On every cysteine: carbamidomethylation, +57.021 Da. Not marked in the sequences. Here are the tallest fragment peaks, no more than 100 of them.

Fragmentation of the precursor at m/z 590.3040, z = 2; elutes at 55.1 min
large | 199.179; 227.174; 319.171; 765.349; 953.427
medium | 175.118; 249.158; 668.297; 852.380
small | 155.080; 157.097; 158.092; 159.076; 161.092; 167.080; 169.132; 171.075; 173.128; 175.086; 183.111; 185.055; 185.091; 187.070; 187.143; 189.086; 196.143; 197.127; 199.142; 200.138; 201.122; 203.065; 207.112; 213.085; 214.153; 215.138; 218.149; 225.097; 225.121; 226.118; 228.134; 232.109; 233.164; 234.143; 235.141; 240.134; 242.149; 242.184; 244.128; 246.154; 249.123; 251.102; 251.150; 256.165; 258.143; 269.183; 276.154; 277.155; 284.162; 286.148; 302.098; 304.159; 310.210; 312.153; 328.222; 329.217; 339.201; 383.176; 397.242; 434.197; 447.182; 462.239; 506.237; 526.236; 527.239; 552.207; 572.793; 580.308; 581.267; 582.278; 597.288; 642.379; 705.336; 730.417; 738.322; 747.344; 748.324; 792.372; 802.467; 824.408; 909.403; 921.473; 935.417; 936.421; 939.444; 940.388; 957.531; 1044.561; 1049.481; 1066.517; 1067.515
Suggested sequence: IITSPSFDGSR - 0.99
Mods: none
Molecular formula: C51H82N14O18
Error: +0.3 ppm
Explained intensity: 70%
Cleavages seen: 9 of 10
Precursor neutral mass: 1178.593 Da
Order not shown by the fragments: G9-S10
Peak annotations: 175.12 is y1 | 319.17 is y3 | 434.20 is y4 | 581.27 is y5 | 668.30 is y6 | 765.35 is y7 | 383.18 is y7^2+ | 852.38 is y8 | 953.43 is y9 | 1066.52 is y10 | 227.17 is b2 | 328.22 is b3 | 158.09 is y1-NH3 | 747.34 is y7-H2O | 748.32 is y7-NH3 | 935.42 is y9-H2O | 1049.48 is y10-NH3 | 310.21 is b3-H2O | 397.24 is b4-H2O | 199.18 is a2 | 157.10 is internal-SP-CO | 161.09 is internal-TS-CO | 167.08 is internal-SP-H2O | 171.08 is internal-TS-H2O | 185.09 is internal-SP | 187.14 is internal-IT-CO | 189.09 is internal-TS | 197.13 is internal-IT-H2O | 215.14 is internal-IT | 447.18 is internal-PSFD | 936.42 is y9-H2O iso1 | 1067.52 is y10 iso1

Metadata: The digestion used trypsin. Acquired on Q Exactive.